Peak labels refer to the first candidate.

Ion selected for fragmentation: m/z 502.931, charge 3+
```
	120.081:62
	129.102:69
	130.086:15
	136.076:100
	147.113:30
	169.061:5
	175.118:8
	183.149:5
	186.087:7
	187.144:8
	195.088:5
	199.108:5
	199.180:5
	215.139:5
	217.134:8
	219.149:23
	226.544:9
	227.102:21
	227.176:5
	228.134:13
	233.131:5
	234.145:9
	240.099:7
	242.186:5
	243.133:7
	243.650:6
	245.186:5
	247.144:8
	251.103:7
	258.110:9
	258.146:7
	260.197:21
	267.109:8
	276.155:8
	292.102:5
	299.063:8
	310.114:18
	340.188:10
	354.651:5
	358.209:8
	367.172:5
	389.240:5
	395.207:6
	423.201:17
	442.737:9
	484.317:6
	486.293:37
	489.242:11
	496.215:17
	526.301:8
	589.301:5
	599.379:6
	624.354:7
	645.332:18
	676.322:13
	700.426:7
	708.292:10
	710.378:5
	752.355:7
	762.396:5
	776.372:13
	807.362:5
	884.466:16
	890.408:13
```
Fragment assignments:
  129.102 y1-H2O
  486.293 y4
  147.113 y1
  260.197 y2
  496.215 b4
  130.086 y1-NH3
  890.408 b8-H2O
  340.188 IPE internal
  708.292 b6
  700.426 y6
  240.099 b4-NH3²⁺
  599.379 y5
  243.650 y4²⁺
  367.172 b3
  389.240 y3
  354.651 b6²⁺
  807.362 b7
  242.186 y2-H2O
Best candidate: TQHEPDVTIPEIK, probability 0.99
Theoretical neutral mass: 1505.7726 Da | Matched intensity: 33% | Observed mass: 1505.771 Da | Cleavage: one end was not made by the enzyme | Order not fixed by the main ion series: T1-H3, P5-D6

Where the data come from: Species of origin: Fervidobacterium pennivorans DSM 9078. The sample: strain: DSM 9078; genome: CP003260. Protease: trypsin. Measured on Orbitrap Exploris 480.